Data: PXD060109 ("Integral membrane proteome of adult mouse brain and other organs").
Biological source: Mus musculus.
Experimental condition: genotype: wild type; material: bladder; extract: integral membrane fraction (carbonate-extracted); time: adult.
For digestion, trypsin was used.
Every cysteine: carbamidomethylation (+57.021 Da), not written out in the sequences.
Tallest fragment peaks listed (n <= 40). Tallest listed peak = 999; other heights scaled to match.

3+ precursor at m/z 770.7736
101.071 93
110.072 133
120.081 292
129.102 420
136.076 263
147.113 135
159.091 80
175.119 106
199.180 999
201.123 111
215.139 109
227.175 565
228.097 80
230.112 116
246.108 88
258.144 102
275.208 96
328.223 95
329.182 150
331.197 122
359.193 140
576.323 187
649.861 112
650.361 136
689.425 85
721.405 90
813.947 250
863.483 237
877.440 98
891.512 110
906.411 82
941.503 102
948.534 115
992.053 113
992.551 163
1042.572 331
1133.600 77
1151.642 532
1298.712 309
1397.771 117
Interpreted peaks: 101.071 = immonium Q, 110.072 = immonium H, 120.081 = immonium F, 129.102 = y1-H2O, 147.113 = y1, 199.180 = a2, 201.123 = internal VT, 215.139 = internal LT, 227.175 = b2, 228.097 = internal TSG-H2O, 230.112 = internal TQ, 246.108 = internal TSG, 258.144 = internal SGI, 275.208 = y2, 328.223 = b3, 329.182 = internal VTQ, 359.193 = internal LTSG, 576.323 = y10++, 649.861 = y11++, 650.361 = y11++ iso1, 689.425 = y6, 813.947 = y14++, 863.483 = y15++, 941.503 = y8, 948.534 = y17++, 992.053 = y18++, 992.551 = y18++ iso1, 1042.572 = y19++, 1151.642 = y10, 1298.712 = y11, 1397.771 = y12
Best match: LLTSGIVTQVFPLHDTEALKK
Probability: 99%
Modifications: none; Molecular formula: C106H176N26O31; Matched intensity: 86%; Protein: Anoctamin-10 (Ano10, Q8BH79); Residues: 161-181; Species: Mus musculus; Stretches of unproven order: G5-I6, T8-Q9, P12-L13, H14-D15, T16-L19